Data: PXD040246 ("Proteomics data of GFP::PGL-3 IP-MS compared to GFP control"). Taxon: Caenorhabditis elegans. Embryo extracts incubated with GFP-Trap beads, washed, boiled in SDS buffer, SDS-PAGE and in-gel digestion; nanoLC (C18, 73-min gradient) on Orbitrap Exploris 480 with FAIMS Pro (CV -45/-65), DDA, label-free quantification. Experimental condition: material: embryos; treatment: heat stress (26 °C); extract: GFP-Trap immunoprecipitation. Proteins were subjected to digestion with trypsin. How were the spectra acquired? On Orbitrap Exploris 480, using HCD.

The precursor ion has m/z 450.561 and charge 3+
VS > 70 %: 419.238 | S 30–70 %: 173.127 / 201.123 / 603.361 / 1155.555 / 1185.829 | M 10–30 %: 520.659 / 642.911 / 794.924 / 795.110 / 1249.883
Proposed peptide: SIDNWMALPFR, probability 90%
Modifications: none; Theoretical neutral mass: 1348.6598 Da; Share of listed intensity explained: 52%; Bond coverage: 3 of 10; Protein: Regulator of spindle assembly protein 2 (rsa-2, G5EFV3); Protein positions: 346-356; Species: Caenorhabditis elegans; Neutral mass: 1348.661 Da; Order not shown by the fragments: S1-I2, D3-M6, A7-L8, P9-R11
Assignments:
a2: 173.127
b2: 201.123
y3: 419.238
y5: 603.361